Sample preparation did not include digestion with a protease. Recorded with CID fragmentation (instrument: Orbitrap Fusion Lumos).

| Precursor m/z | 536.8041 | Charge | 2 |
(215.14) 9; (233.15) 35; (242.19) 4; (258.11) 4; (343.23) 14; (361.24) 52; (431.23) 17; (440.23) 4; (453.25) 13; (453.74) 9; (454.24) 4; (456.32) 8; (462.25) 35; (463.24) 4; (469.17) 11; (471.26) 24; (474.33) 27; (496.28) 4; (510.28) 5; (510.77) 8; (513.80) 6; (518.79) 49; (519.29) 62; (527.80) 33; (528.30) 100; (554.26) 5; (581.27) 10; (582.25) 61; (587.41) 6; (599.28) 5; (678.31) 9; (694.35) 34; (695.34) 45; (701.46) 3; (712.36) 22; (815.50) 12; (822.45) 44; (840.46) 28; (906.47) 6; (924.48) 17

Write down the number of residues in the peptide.
It contains 9 residues.

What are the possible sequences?
  QENNLLKTL	0.99

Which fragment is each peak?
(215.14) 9 [y2-H2O]; (233.15) 35 [y2]; (242.19) 4 [int LK]; (258.11) 4 [b2]; (343.23) 14 [y3-H2O]; (361.24) 52 [y3]; (431.23) 17 [?]; (440.23) 4 [?]; (453.25) 13 [?]; (453.74) 9 [?]; (454.24) 4 [?]; (456.32) 8 [y4-H2O]; (462.25) 35 [b8-H2O(2+)]; (463.24) 4 [?]; (469.17) 11 [b4-NH3]; (471.26) 24 [b8(2+)]; (474.33) 27 [y4]; (496.28) 4 [?]; (510.28) 5 [?]; (510.77) 8 [?]; (513.80) 6 [?]; (518.79) 49 [?]; (519.29) 62 [?]; (527.80) 33 [precursor-H2O(2+)]; (528.30) 100 [?]; (554.26) 5 [?]; (581.27) 10 [b5-H2O]; (582.25) 61 [b5-NH3]; (587.41) 6 [y5]; (599.28) 5 [b5]; (678.31) 9 [?]; (694.35) 34 [b6-H2O]; (695.34) 45 [b6-NH3]; (701.46) 3 [y6]; (712.36) 22 [b6]; (815.50) 12 [y7]; (822.45) 44 [b7-H2O]; (840.46) 28 [b7]; (906.47) 6 [?]; (924.48) 17 [b8-NH3]

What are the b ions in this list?
b2, b5, b6, b7 and b8.

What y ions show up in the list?
y2, y3, y4, y5, y6 and y7.